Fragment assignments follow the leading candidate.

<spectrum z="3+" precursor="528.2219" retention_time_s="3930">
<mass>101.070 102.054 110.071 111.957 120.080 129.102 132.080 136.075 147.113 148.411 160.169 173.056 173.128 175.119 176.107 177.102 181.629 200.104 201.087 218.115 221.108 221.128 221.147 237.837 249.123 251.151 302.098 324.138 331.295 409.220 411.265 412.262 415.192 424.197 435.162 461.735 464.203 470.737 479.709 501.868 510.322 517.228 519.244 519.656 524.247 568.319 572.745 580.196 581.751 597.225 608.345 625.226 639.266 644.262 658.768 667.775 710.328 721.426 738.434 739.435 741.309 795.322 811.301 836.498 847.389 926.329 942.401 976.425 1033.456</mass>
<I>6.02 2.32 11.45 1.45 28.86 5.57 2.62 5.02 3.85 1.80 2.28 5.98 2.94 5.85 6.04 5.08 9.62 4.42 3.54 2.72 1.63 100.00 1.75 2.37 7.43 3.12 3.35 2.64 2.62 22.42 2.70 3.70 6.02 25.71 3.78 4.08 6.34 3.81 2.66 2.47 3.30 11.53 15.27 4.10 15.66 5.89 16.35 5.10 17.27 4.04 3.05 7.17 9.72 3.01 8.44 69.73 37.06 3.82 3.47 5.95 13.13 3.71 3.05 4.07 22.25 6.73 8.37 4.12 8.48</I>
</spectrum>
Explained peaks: 102.054 -> E immonium | 110.071 -> H immonium | 120.080 -> F immonium | 173.056 -> internal GD | 175.119 -> y(1) | 221.128 -> a(2) | 249.123 -> b(2) | 302.098 -> internal GDE | 409.220 -> y(3) | 415.192 -> y(6)-H2O(2+) | 424.197 -> y(6)(2+) | 479.709 -> y(7)-H2O(2+) | 517.228 -> y(8)(2+) | 524.247 -> y(4) | 572.745 -> y(9)-H2O(2+) | 581.751 -> y(9)(2+) | 639.266 -> y(10)(2+) | 658.768 -> y(11)-H2O(2+) | 667.775 -> y(11)(2+) | 710.328 -> y(5) | 741.309 -> y(12)(2+) | 847.389 -> y(6) | 976.425 -> y(7) | 1033.456 -> y(8)
Best match: TFGDEGEHWDSFR (99%)
Error: -2.9 ppm; Share of listed intensity explained: 70%; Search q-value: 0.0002; Protein match: Gamma-glutamyl peptidase 1 (GGP1, Q9M0A7); Residues: 33-45; Termini: one end was not made by the enzyme; Residues the ladder does not order: S11-F12

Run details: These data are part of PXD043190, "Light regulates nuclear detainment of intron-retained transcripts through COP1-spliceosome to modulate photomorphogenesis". The sample comes from Arabidopsis thaliana. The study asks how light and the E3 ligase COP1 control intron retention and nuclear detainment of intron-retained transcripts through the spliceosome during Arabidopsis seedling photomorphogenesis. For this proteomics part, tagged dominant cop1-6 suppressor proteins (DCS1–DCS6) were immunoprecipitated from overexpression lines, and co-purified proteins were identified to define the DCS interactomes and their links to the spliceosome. The digest was prepared with trypsin. Instrument and fragmentation method: Orbitrap Fusion, HCD.